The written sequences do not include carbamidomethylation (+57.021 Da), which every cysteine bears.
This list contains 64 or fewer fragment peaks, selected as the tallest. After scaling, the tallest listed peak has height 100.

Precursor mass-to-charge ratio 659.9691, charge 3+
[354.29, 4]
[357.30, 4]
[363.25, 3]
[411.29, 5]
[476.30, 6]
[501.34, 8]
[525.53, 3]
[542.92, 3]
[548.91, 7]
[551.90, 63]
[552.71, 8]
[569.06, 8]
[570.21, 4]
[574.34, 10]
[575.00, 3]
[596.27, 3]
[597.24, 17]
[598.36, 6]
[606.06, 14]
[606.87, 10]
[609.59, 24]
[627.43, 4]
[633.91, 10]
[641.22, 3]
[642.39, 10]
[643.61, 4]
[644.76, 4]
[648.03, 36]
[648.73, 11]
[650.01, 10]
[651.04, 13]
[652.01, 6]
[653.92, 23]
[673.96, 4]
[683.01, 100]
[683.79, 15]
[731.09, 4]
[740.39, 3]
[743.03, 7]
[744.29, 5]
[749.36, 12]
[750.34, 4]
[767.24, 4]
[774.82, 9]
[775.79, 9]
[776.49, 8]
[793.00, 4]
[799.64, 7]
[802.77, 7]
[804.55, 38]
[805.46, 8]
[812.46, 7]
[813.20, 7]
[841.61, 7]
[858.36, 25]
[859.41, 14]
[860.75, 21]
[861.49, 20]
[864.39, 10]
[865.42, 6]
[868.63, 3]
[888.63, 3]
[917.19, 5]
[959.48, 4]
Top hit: QEIGWFDTHDSGELSTR [very high, 99%]
Molecular formula: C85H124N24O31 | Monoisotopic mass: 1976.8864 Da | Error: -0.5 ppm | Matched intensity: 50% | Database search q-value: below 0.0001 | Neutral mass: 1976.885 Da | Order taken from the database: Q1-E2, G4-W5, S11-E13, S15-R17
Peak labels:
| m/z | ion |
|---|---|
| 363.25 | y(3) |
| 476.30 | y(4) |
| 501.34 | y(9)(2+) |
| 551.90 | y(10)(2+) |
| 596.27 | b(5)-18 |
| 597.24 | b(5)-17 |
| 598.36 | b(5)-17 isotope |
| 609.59 | y(11)(2+) |
| 650.01 | b(11)-18(2+) |
| 683.01 | y(12)(2+) |
| 744.29 | b(6)-17 |
| 749.36 | y(7) |
| 750.34 | y(7) isotope |
| 804.55 | y(14)(2+) |
| 858.36 | b(7)-18 |
| 860.75 | y(15)(2+) |
| 864.39 | y(8) |
| 865.42 | y(8) isotope |

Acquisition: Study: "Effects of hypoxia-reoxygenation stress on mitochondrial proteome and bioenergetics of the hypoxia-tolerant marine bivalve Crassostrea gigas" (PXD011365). Organism(s): Magallana gigas. Recorded for this sample: material: gill mitochondria; extract: phosphoprotein-enriched mitochondrial proteins. Proteolysis was carried out with trypsin. Fragment tolerance: 0.5 m/z.